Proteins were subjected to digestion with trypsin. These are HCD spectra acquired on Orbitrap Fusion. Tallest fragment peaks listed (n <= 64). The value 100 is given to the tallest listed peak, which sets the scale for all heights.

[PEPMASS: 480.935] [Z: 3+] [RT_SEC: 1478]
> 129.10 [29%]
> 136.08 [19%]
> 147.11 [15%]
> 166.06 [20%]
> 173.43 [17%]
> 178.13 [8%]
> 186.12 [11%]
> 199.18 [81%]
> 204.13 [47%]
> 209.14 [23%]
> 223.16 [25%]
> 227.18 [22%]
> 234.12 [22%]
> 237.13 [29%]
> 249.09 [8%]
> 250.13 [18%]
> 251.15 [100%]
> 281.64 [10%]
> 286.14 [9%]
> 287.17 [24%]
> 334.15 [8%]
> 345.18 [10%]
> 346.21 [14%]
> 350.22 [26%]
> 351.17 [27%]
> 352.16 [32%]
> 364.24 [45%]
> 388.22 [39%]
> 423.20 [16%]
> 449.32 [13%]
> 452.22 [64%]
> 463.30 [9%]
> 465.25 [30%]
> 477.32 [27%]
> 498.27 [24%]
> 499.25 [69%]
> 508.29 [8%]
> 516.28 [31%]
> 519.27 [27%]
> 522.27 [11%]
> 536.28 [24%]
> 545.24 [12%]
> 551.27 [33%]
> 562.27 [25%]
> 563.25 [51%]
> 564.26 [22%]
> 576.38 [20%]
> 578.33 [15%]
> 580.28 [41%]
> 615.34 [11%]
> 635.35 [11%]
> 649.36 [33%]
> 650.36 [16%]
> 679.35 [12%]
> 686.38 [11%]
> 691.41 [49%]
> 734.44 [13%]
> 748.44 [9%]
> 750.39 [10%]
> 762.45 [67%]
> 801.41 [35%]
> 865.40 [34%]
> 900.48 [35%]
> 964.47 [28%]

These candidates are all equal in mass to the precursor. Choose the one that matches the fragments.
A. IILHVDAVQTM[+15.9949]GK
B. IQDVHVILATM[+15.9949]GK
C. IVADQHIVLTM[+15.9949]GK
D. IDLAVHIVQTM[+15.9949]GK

A, which is IILHVDAVQTM[+15.9949]GK.

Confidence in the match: high
Peaks accounted for:
147.11,y1
204.13,y2
351.17,y3
452.22,y4
580.28,y5
679.35,y6
750.39,y7
865.40,y8
964.47,y9
551.27,y10^2
227.18,b2
477.32,b4
576.38,b5
691.41,b6
346.21,b6^2
762.45,b7
129.10,y1-H2O
186.12,y2-H2O
287.17,y3-CH4SO
388.22,y4-CH4SO
516.28,y5-CH4SO
562.27,y5-H2O
563.25,y5-NH3
281.64,y5-H2O^2
615.34,y6-CH4SO
686.38,y7-CH4SO
801.41,y8-CH4SO
900.48,y9-CH4SO
519.27,y10-CH4SO^2
199.18,a2
449.32,a4
209.14,internal-HV-CO
223.16,internal-LH-CO
237.13,internal-HV
249.09,internal-TM[+15.9949]
251.15,internal-LH
286.14,internal-VDA
350.22,internal-LHV
352.16,internal-HVD
364.24,internal-ILH
423.20,internal-HVDA
463.30,internal-ILHV
465.25,internal-LHVD